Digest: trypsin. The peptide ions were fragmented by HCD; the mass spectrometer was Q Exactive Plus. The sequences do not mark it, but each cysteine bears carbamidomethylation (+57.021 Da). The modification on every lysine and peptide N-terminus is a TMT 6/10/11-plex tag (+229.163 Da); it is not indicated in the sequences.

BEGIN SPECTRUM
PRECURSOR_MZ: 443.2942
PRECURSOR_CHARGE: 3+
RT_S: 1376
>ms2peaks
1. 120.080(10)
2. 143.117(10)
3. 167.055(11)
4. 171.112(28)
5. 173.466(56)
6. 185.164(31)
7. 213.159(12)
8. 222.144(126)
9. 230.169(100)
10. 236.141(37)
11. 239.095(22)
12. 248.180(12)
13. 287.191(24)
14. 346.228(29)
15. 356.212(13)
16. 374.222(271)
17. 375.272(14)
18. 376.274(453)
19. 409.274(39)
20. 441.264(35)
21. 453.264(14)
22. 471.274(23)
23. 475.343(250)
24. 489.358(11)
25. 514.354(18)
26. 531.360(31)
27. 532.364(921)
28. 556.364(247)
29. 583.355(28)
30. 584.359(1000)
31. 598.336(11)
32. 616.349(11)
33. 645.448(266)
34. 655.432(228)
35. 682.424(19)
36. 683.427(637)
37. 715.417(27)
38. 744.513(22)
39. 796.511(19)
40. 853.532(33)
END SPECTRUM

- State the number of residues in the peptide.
  9 amino acid residues.

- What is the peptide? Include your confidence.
  GSPLVIGVK - 99%

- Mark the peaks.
  143.117 = internal-IG-28 | 171.112 = internal-IG | 185.164 = internal-LV-28 | 213.159 = internal-LV | 230.169 = whole tag | 287.191 = b1 | 346.228 = a2 | 356.212 = b2-18 | 374.222 = b2 | 376.274 = y1 | 453.264 = b3-18 | 471.274 = b3 | 475.343 = y2 | 514.354 = y3-18 | 532.364 = y3 | 556.364 = a4 | 584.359 = b4 | 645.448 = y4 | 655.432 = a5 | 683.427 = b5 | 744.513 = y5 | 796.511 = b6 | 853.532 = b7

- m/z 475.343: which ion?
  The peak at m/z 475.343 comes from y2, that is, the last 2 residues (VK), charge 1+.